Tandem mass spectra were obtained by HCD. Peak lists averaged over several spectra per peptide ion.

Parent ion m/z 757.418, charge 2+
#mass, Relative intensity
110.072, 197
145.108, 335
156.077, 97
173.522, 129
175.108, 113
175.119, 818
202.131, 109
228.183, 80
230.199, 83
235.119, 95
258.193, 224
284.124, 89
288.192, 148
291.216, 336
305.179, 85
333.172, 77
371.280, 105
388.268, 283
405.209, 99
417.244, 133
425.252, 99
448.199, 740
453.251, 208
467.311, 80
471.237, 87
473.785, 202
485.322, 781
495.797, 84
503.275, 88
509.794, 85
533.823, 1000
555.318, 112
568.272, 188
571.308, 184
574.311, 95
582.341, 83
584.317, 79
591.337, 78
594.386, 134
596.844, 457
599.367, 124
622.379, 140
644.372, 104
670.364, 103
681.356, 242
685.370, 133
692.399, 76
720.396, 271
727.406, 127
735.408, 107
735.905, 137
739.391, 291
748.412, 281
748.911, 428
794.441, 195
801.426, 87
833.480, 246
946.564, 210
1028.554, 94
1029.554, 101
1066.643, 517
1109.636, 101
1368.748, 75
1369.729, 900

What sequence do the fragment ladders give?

Precursor: m/z 757.418; charge: 2+; neutral mass: 1512.821 Da.

In the y series, reading runs from the C-terminus and begins at water plus a proton (19.018):
y1 175.119: +156.101 = R
y3 405.209: +230.090 = a gap consistent with E + T, or M + V
y4 568.272: +163.063 = Y
y5 681.356: +113.084 = L/I
y6 794.441: +113.085 = L/I
y7 1066.643: +272.202 = K(+144.10)
Intact peptide (MH+) less the final y ion: 447.19 = a gap (residues unknown)

b-ion series, N-terminus onward, starting at 1.007 (a proton):
b1 202.131: +201.124 = G with the terminal +144.10
b2 333.172: +131.041 = M
b3 448.199: +115.027 = D
b4 720.396: +272.197 = K(+144.10)
b5 833.480: +113.084 = L/I
b6 946.564: +113.084 = L/I
b7 1109.636: +163.072 = Y
How far from the last b ion to MH+ minus water? 386.18 = a gap (residues unknown)

So far the sequence reads [+144.1021]-GMDK[+144.1021]LLY[gap 230.090]R, with masses in place of the unread parts. Any L could be I.

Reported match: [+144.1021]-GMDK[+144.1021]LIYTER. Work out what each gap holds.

TE weighs 230.090, for the gap of 230.090.
Peptide mass: 1512.821 Da (calculated).

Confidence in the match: high
Interpreted peaks: 145.108 -> tag ion, 175.119 -> y1, 202.131 -> b1, 305.179 -> a2, 333.172 -> b2, 405.209 -> y3, 417.244 -> b5^2+, 448.199 -> b3, 473.785 -> b6^2+, 533.823 -> y7^2+, 555.318 -> b7^2+, 568.272 -> y4, 591.337 -> y8^2+, 670.364 -> b9^2+, 681.356 -> y5, 692.399 -> a4, 720.396 -> b4, 748.412 -> p-H2O^2+, 748.911 -> p-NH3^2+, 794.441 -> y6, 833.480 -> b5, 946.564 -> b6, 1066.643 -> y7, 1109.636 -> b7